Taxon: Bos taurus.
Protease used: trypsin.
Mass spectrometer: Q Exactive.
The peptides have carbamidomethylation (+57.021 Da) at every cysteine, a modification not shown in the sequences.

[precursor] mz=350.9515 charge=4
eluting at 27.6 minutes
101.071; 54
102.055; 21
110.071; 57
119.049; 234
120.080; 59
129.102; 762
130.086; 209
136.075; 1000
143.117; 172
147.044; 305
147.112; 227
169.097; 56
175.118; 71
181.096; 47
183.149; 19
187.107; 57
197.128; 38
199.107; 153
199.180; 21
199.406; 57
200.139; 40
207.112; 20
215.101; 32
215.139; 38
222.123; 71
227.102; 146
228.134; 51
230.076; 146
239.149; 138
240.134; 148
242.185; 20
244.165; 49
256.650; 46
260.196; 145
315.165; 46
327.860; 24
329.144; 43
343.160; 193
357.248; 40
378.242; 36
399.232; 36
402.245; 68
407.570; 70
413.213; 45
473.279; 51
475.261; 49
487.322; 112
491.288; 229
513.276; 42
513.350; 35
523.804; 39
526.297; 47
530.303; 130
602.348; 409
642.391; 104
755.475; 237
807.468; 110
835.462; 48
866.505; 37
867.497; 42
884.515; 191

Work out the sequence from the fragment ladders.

Precursor m/z 350.9515 at 4+ works out to 1399.777 Da neutral mass.

y ions in order from the C-terminus, measured from water plus a proton (19.018):
y1 147.112: +128.094 = K
y2 260.196: +113.084 = L/I
y3 357.248: +97.052 = P
y4 513.350: +156.102 = R
y5 642.391: +129.041 = E
y6 755.475: +113.084 = L/I
y7 884.515: +129.040 = E
Step from the last y ion to MH+: 516.27 = residues left unassigned

The steps fix (516.27 Da)ELERPLK, where a mass stands for residues that they leave open. Leu and Ile weigh the same, so both are written L.

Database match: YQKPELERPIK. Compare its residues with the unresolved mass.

The gap of 516.27 is YQKP, calculated 516.270.
Total: 1399.782 Da calculated, 1399.777 Da from the precursor.

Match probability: 99%
Ions assigned: Y immonium 136.075; y1-H2O 129.102; y6 755.475; y8²⁺ 491.288; y1 147.112; y1-NH3 130.086; y7 884.515; y2 260.196; y5 642.391; Q immonium 101.071; y7-NH3 867.497; y3 357.248; y7-H2O 866.505; y6²⁺ 378.242; internal-LER 399.232; y4 513.350; y8³⁺ 327.860; E immonium 102.055; y2-H2O 242.185